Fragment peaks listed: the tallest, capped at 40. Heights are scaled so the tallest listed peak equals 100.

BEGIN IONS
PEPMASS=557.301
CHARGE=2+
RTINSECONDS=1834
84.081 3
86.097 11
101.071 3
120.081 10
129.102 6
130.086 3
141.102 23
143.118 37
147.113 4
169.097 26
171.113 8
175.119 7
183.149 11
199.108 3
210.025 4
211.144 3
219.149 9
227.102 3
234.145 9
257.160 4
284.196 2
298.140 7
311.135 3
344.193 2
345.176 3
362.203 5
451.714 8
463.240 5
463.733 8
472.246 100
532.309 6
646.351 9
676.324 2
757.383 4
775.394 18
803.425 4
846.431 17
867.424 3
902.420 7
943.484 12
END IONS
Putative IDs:
1. GIPAENGIQSK (99%)
Modifications: none | Chemical formula: C47H80N14O17 | Calculated mass: 1112.5826 Da | Share of listed intensity explained: 83% | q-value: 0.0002 | Measured neutral mass: 1112.587 Da
Peak identities: y1 +K at 147.113, y2 +S at 234.145, y3 +Q at 362.203, y5 +GI at 532.309, y6 +N at 646.351, y7 +E at 775.394, y8 +A at 846.431, y9 +P at 943.484, y9^2 at 472.246, b2 +GI at 171.113, y1-H2O at 129.102, y1-NH3 at 130.086, y3-H2O at 344.193, y3-NH3 at 345.176, y7-H2O at 757.383, y9-H2O^2 at 463.240, y9-NH3^2 at 463.733, a2 at 143.118, internal PA-CO at 141.102, internal PA at 169.097, internal IP-CO at 183.149, internal IP at 211.144, internal PAE at 298.140, K-NH3 immonium at 84.081, L/I immonium at 86.097, Q immonium at 101.071

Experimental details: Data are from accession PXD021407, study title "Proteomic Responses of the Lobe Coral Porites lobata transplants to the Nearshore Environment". Derived from Porites lobata. The sample: material: coral fragment; extract: host S9 post-mitochondrial protein fraction, tryptic digest. Peptides were produced with trypsin as the protease. Fragmentation: HCD; instrument: Q Exactive.